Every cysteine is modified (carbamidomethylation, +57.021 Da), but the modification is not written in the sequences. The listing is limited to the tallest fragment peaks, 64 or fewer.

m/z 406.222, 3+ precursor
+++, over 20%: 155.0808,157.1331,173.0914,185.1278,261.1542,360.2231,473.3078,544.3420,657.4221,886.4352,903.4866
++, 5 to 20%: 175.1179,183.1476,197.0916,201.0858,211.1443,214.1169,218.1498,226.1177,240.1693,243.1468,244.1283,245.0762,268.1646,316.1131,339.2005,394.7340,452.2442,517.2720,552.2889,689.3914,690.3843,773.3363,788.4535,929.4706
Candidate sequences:
* IAEDVSRDLAK (prob. 99%)
Modified residues: none; Molecular formula: C51H89N15O19; Bond coverage: 7 of 10; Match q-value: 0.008; Order not fixed by the main ion series: S6-D8, A10-K11
Explained peaks: a2 157.13 | b2 185.13 | y2 218.15 | int(AED) 316.11 | y7 2+ 394.73 | y8 2+ 452.24 | y10 2+ 552.29 | y6 689.39 | y7 788.45 | b8 886.44 | y8 903.49

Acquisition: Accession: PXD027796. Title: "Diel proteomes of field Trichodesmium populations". Experimental condition: organism: Trichodesmium; material: colonies of mixed morphology; setting: open ocean surface, subtropical Atlantic; extract: SDS protein extract, tryptic digest. Digestion protease: trypsin. The experiment used Q Exactive HF as its mass spectrometer.